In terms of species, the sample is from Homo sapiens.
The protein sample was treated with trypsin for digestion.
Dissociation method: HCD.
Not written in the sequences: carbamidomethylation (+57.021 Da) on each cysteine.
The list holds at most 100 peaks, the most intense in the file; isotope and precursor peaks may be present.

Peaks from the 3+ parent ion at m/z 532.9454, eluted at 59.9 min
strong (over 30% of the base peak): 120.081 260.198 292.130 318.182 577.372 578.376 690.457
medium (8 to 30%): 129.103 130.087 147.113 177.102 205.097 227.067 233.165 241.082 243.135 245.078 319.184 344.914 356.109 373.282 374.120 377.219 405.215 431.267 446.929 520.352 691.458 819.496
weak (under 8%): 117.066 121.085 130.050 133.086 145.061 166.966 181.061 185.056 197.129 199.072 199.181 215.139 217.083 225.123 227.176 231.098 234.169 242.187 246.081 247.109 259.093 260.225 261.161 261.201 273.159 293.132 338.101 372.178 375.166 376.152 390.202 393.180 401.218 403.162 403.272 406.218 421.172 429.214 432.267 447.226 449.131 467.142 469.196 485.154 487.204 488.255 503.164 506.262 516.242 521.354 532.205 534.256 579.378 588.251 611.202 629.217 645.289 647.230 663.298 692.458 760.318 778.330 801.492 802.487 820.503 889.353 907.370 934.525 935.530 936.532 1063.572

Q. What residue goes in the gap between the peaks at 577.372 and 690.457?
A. The residue mass of leucine or isoleucine (L/I) is 113.084, which matches the gap of 113.085.

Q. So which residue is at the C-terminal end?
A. Lysine, written K.

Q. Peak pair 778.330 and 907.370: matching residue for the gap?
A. The match is glutamate (E): gap 129.040, residue mass 129.043.

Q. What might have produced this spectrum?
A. SGFIEEDELGFILK
Posterior probability: 99%

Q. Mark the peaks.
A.
ion	m/z
y1	147.11
y2	260.20
y3	373.28
y4	520.35
y5	577.37
y6	690.46
y7	819.50
y8	934.53
y9	1063.57
b2	145.06
b3	292.13
b4	405.22
b6	663.30
b7	778.33
b8	907.37
y1-H2O	129.10
y1-NH3	130.09
y2-H2O	242.19
y7-H2O	801.49
b5-H2O	516.24
b6-H2O	645.29
b7-H2O	760.32
b8-H2O	889.35
a2	117.07
a4	377.22
internal GF-CO	177.10
internal IL-CO	199.18
internal GF	205.10
internal IE-CO	215.14
internal ED-CO	217.08
internal IE-H2O	225.12
internal ED-H2O	227.07
internal IL	227.18
internal EE-CO	231.10
internal FI-CO	233.17
internal EE-H2O	241.08
internal IE	243.14
internal ED	245.08
internal EE	259.09
internal FI	261.16
internal GFI	318.18
internal EED-H2O	356.11
internal IEE	372.18
internal EED	374.12
internal FIE	390.20
internal LGFI	431.27
internal GFIE	447.23
internal IEED	487.20
internal EEDE	503.16
immonium F	120.08
immonium F M+1	121.09
internal FI-CO M+1	234.17
internal ED M+1	246.08
y2 M+1	261.20
b3 M+1	293.13
internal GFI M+1	319.18
b4 M+1	406.22
internal LGFI M+1	432.27
y4 M+1	521.35
y5 M+1	578.38
y5 M+2	579.38
y6 M+1	691.46
y6 M+2	692.46
y7 M+1	820.50
y8 M+1	935.53
y8 M+2	936.53

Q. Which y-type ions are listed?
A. y1, y2, y3, y4, y5, y6, y7, y8 and y9.

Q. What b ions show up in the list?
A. b2, b3, b4, b6, b7 and b8.